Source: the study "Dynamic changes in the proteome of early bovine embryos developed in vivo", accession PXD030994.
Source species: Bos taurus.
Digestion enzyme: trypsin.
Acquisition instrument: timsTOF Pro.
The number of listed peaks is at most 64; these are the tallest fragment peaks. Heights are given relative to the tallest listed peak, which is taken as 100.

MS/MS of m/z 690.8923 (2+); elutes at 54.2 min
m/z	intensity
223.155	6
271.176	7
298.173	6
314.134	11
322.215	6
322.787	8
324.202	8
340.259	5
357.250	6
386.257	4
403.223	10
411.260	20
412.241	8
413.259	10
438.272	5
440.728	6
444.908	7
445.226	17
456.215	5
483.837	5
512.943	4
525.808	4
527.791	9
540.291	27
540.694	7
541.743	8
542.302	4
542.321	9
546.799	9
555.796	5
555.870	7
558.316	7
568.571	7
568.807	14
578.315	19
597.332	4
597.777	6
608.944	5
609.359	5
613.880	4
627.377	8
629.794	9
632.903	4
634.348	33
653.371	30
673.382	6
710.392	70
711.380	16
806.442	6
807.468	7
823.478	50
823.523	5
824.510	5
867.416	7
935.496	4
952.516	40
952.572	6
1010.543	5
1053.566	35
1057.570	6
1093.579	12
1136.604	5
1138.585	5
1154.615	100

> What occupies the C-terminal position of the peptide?
Arginine, i.e. R.

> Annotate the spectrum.
y_2-NH3 271.176
y_3 403.223
b_4-H2O 411.260
y_7++ 412.241
int LTTE 445.226
y_4 540.291
b_5 558.316
y_10-H2O++ 568.807
y_11++ 634.348
y_5 653.371
y_6 710.392
y_7-NH3 806.442
y_7 823.478
y_8-NH3 935.496
y_8 952.516
y_9 1053.566
b_10 1093.579
y_10-H2O 1136.604
y_10 1154.615

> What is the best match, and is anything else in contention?
- ILTTEIGLHDLR 99%

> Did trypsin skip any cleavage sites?
Count: 0.

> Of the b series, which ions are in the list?
b5 and b10.

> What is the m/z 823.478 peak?
The peak at m/z 823.478 belongs to y_7, i.e. the last 7 residues (IGLHDLR), charge 1+.